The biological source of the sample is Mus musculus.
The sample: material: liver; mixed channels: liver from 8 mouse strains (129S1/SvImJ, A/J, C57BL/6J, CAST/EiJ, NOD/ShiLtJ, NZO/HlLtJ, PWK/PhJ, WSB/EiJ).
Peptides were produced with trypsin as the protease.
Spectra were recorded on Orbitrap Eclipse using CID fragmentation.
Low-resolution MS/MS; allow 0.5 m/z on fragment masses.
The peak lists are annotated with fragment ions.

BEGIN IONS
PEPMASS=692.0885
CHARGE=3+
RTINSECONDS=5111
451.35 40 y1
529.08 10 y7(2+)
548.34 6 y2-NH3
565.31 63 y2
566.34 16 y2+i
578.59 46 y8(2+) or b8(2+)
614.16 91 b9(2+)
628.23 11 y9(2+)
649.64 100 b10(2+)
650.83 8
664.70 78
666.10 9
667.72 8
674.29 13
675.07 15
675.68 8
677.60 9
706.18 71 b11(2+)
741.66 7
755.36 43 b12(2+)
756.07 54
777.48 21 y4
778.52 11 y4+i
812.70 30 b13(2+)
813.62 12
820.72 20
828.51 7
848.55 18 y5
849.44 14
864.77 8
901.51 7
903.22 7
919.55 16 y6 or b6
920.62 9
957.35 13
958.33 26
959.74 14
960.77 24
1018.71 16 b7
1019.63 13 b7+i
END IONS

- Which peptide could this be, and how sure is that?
  1) [TMTpro]-LSSLDVVHAALVNK[TMTpro]: 0.99

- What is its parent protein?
  Glycine N-acyltransferase (Glyat, Q91XE0), residues 170 to 183.